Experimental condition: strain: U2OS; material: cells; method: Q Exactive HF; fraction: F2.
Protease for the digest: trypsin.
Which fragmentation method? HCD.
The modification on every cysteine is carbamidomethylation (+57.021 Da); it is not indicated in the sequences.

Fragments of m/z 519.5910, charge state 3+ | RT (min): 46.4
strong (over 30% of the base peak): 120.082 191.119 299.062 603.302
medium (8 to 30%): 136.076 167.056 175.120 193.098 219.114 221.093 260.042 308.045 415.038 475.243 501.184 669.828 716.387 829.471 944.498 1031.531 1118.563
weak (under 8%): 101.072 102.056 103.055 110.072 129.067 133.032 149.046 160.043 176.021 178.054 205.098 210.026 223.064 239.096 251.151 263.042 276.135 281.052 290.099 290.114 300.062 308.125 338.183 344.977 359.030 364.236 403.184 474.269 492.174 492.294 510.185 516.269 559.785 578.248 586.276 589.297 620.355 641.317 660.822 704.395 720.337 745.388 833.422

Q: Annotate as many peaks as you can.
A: 175.120 y1+; 338.183 y2+; 475.243 y3+; 603.302 y4+; 716.387 y5+; 829.471 y6+; 944.498 y7+; 1031.531 y8+; 516.269 y8++; 1118.563 y9+; 559.785 y9++; 641.317 y10++; 669.828 y11++; 219.114 b2+; 276.135 b3+; 586.276 y4-NH3+; 660.822 y11-H2O++; 191.119 a2+; 193.098 internal GY-CO; 205.098 internal FG; 221.093 internal GY; 290.099 internal SSD; 290.114 internal GYS-H2O; 308.125 internal GYS; 403.184 internal SSDL; 492.294 internal LIQH; 101.072 immonium Q; 110.072 immonium H; 120.082 immonium F; 136.076 immonium Y

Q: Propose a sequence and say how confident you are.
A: AFGYSSDLIQHYR, probability 0.99

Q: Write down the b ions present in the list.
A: b2 and b3.

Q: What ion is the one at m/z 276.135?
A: At m/z 276.135 the ion is b3+, which denotes the first 3 residues (AFG), charge 1+.

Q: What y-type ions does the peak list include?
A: y1, y2, y3, y4, y5, y6, y7, y8, y9, y10 and y11.